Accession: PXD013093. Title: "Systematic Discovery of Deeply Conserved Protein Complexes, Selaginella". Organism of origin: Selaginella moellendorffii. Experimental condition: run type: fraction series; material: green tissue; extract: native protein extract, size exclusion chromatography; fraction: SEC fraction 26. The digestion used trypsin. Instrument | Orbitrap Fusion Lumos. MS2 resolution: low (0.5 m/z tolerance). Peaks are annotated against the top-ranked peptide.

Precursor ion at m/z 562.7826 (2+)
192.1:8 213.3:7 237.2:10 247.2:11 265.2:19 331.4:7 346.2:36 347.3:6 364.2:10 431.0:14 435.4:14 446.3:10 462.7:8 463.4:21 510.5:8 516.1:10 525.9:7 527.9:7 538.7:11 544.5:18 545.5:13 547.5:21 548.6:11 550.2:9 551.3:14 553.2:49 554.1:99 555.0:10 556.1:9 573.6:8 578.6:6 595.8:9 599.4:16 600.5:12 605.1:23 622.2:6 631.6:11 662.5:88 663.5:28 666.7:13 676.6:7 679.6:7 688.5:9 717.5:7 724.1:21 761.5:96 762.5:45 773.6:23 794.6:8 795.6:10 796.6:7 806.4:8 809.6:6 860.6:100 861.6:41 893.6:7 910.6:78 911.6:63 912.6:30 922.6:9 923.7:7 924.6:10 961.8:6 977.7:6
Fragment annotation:
237.2	a2
247.2	b2-H2O
265.2	b2
331.4	y3
346.2	b3-H2O
364.2	b3
431.0	y8²⁺
435.4	a4
446.3	y4
463.4	b4
547.5	y5
554.1	precursor-H2O²⁺
578.6	b5
662.5	y6
663.5	y6 M+1
679.6	b6
761.5	y7
762.5	y7 M+1
794.6	b7
860.6	y8
861.6	y8 M+1
893.6	b8
922.6	a9
961.8	y9
Candidates, best first:
#1 YTVVDTDVGR | 99%
Mods: none | Calculated mass: 1123.5510 Da | Precursor mass error: -0.3 ppm | Bond coverage: 8 of 9 | Observed mass: 1123.551 Da | Stretches of unproven order: G9-R10